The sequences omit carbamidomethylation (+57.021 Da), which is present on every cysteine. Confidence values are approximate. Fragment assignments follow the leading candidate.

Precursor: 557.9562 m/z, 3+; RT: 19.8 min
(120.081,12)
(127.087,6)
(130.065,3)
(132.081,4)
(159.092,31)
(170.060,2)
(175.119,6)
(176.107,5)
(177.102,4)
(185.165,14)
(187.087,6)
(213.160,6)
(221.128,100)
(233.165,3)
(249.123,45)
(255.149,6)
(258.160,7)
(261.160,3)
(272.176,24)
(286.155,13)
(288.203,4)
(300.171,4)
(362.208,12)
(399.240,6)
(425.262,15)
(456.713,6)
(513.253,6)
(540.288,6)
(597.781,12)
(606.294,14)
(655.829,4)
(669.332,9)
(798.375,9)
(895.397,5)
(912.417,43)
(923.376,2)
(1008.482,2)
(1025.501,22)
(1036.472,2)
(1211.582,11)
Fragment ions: 175.12 (y1 +R) | 288.20 (y2 +L) | 425.26 (y3 +H) | 540.29 (y4 +D) | 669.33 (y5 +E) | 798.38 (y6 +E) | 912.42 (y7 +N) | 456.71 (y7 2+) | 1025.50 (y8 +I) | 513.25 (y8 2+) | 1211.58 (y9 +W) | 606.29 (y9 2+) | 655.83 (y10 2+ +V) | 249.12 (b2 +TF) | 362.21 (b3 +L) | 895.40 (y7-NH3) | 1008.48 (y8-NH3) | 597.78 (y9-NH3 2+) | 221.13 (a2) | 185.17 (int(LV-CO)) | 213.16 (int(LV)) | 233.17 (int(FL-CO)) | 258.16 (int(VW-CO)) | 261.16 (int(FL)) | 272.18 (int(WI-CO)) | 286.16 (int(VW)) | 300.17 (int(WI)) | 399.24 (int(LVW)) | 120.08 (imm. F) | 159.09 (imm. W)
Suggested sequence: TFLVWINEEDHLR
Match confidence: 0.99
Other possibilities: n/a
Monoisotopic mass: 1670.8417 Da; Precursor mass error: +3.1 ppm; Cleavages seen: 11 of 12; Organism: Mus musculus; Precursor neutral mass: 1670.847 Da; Residues whose order the peaks leave open: T1-F2

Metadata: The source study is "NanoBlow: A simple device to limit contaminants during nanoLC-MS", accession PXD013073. Source species: Mus musculus. Sample conditions: material: brain tryptic digest; dose: 500 ng peptide injected. enzyme=trypsin. For these measurements the instrument was Q Exactive and fragmentation was done by HCD.